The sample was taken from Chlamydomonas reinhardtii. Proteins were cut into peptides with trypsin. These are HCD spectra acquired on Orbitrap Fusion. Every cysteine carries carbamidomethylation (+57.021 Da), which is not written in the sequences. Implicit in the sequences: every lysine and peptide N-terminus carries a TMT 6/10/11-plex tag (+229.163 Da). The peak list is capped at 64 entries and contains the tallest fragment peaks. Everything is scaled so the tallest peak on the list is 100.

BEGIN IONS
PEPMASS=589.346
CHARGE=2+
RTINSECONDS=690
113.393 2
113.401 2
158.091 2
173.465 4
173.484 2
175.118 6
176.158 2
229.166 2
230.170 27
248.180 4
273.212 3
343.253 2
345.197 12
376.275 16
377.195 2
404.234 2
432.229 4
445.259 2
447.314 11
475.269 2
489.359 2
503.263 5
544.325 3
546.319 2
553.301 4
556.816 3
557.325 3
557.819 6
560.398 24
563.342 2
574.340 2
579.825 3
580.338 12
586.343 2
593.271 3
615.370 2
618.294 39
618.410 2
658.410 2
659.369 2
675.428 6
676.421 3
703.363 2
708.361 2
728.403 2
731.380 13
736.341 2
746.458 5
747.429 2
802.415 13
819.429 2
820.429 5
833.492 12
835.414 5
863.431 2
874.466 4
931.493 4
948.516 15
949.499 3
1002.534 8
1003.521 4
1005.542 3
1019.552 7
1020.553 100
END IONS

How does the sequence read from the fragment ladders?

Precursor at m/z 589.346 and 2+, hence neutral mass 1176.677 Da.

y ladder, starting at 19.018 for water plus a proton, read from the C-terminus:
y1 376.275: +357.257 = K(+229.16)
y2 447.314: +71.039 = A
y3 560.398: +113.084 = L/I
y4 675.428: +115.030 = D
y5 746.458: +71.030 = A
y6 833.492: +87.034 = S
Subtracting the last y ion from MH+: 344.19 = D with the terminal +229.16

b series, N-terminal end first, starting from the mass of a proton (1.007):
b1 345.197: +344.190 = D with the terminal +229.16
b2 432.229: +87.032 = S
b3 503.263: +71.034 = A
b4 618.294: +115.031 = D
b5 731.380: +113.086 = L/I
b6 802.415: +71.035 = A
From: last b ion; to: whole peptide (MH+ - H2O); difference: 357.26 = K(+229.16)

The sequence assigned to this spectrum is DSADIAK, and its computed mass is 1176.676 Da. The ladders do not distinguish L from I.

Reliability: firm
Peak identities: y1 at 376.275 | y2 at 447.314 | y3 at 560.398 | y4 at 675.428 | y5 at 746.458 | y6 at 833.492 | b1 at 345.197 | b2 at 432.229 | b3 at 503.263 | b4 at 618.294 | b5 at 731.380 | b6 at 802.415 | a2 at 404.234 | a3 at 475.269 | prec-H2O++ at 580.338 | tag ion at 230.170